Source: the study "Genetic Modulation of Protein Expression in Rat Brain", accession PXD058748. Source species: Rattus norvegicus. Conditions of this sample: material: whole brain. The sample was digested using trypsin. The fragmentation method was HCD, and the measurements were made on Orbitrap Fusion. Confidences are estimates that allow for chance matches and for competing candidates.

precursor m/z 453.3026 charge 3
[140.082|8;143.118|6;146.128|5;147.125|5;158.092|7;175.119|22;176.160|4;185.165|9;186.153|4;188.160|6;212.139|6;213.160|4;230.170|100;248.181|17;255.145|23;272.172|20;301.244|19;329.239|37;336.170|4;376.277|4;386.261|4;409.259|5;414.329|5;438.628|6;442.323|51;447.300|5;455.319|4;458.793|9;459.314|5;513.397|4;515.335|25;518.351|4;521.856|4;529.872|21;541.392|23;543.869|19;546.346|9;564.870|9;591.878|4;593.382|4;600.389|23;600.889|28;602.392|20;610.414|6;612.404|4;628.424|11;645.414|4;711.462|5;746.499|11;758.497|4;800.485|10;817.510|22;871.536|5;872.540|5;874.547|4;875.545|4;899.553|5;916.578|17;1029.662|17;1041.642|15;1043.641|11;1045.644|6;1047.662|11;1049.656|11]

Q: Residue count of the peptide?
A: The peptide has 8 residues.

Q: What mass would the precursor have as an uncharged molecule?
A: With 1.00728 as the proton mass, (m/z − 1.00728) × 3 = 1356.886 Da.

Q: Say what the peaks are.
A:
158.092	y1-NH3
175.119	y1
185.165	internal LV-CO
213.160	internal LV
230.170	tag ion
255.145	y2-NH3
272.172	y2
301.244	a1
329.239	b1
409.259	y5(2+)
414.329	a2
442.323	b2
447.300	precursor-H2O(3+)
455.319	internal K(tmt)P
458.793	y6(2+)
459.314	internal TK(tmt)
513.397	a3
515.335	y7(2+)
541.392	b3
543.869	b6(2+)
546.346	internal STK(tmt)
610.414	b4-H2O
612.404	y3-NH3
628.424	b4
645.414	internal VSTK(tmt)
711.462	b5-H2O
800.485	y5-NH3
817.510	y5
899.553	y6-NH3
916.578	y6
1029.662	y7

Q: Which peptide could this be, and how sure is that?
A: (tmt)-VLVSTK(tmt)PR (secure, 99%)

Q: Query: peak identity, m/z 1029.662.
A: The peak at m/z 1029.662 is y7: the last 7 residues (LVSTKPR), charge 1+.